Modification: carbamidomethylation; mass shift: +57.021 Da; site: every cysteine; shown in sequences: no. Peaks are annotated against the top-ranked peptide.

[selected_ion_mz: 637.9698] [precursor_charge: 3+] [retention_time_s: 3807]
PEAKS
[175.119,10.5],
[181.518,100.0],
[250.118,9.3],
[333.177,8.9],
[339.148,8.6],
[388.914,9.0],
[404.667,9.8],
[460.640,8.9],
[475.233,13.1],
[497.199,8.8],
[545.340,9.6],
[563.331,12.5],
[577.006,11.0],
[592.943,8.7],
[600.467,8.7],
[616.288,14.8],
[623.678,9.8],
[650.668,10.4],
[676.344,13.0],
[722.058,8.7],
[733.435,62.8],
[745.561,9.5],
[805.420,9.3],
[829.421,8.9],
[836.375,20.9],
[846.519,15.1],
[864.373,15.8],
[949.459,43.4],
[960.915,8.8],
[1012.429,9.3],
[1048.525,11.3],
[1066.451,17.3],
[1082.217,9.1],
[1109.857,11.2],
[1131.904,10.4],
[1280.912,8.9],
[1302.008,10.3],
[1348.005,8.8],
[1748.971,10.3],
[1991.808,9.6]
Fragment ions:
175.119: y1+
475.233: y7++
676.344: y5+
836.375: y6+
864.373: b7+
949.459: y7+
1048.525: y8+
ID: YEESLNQVLCQEMLR (90%)
Chemical formula: C80H130N22O28S2
Calculated mass: 1910.8866 Da
Bonds covered: 5 of 14
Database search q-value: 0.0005
Protein match: AAA+ ATPase domain-containing protein (CHLRE_02g107050v5, A0A2K3E2P7)
Position in protein: 3936-3950
Organism: Chlamydomonas reinhardtii
Precursor neutral mass: 1910.888 Da
Order not shown by the fragments: Y1-Q7, Q11-L14

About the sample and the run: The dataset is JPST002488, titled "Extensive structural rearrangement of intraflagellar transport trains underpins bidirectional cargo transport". The origin of the sample is Chlamydomonas reinhardtii. The sample: strain: CC-4422 (dhc1b-3, mt+); genotype: dhc1b-3 temperature-sensitive dynein-2 heavy chain mutant; material: cilia; treatment: 34 °C for 10 hours, in situ DSSO cross-linking; medium: Tris-acetate-phosphate (TAP); extract: DSSO cross-linked peptides, size exclusion chromatography fraction; fraction: SEC C4. Proteins were digested with trypsin. Recorded on Orbitrap Eclipse.